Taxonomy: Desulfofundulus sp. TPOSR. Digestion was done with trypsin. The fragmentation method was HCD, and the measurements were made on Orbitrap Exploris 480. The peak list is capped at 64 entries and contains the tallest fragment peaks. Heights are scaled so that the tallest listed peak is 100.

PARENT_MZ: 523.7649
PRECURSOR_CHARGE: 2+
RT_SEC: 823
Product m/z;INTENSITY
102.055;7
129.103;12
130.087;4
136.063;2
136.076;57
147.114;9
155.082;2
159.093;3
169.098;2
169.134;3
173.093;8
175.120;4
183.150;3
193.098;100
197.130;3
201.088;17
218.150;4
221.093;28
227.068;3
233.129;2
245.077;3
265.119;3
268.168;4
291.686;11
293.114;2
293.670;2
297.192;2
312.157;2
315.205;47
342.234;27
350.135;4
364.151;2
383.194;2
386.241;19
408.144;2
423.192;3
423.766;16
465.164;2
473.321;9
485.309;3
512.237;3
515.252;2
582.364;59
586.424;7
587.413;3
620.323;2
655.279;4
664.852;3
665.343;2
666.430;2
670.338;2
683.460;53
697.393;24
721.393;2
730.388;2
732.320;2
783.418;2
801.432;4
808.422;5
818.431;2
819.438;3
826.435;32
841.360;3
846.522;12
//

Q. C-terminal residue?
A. K, lysine.

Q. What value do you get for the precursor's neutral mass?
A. 1045.515 Da. Working: subtract the proton mass 1.00728 from the m/z, then multiply by 2.

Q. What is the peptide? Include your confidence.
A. GYEDPVAPAK
Match confidence: very strong, 99%
Alternatives: -

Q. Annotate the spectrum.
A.
102.055 → immonium E
129.103 → y1-18
130.087 → y1-17
136.076 → immonium Y
147.114 → y1
169.098 → int AP
169.134 → int PV-28
193.098 → a2
197.130 → int PV
218.150 → y2
221.093 → b2
227.068 → int ED-18
245.077 → int ED
265.119 → int YE-28
268.168 → int PVA
291.686 → y6^2
293.114 → int YE
297.192 → y3-18
312.157 → int DPV
315.205 → y3
350.135 → b3
383.194 → int DPVA
386.241 → y4
408.144 → int YED
465.164 → b4
485.309 → y5
515.252 → prec-17^2
582.364 → y6
697.393 → y7
732.320 → b7
808.422 → y8-18
826.435 → y8

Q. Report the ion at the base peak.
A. The peak at m/z 193.098 is assigned to a2, which represents the first 2 residues (GY), charge 1+, minus CO.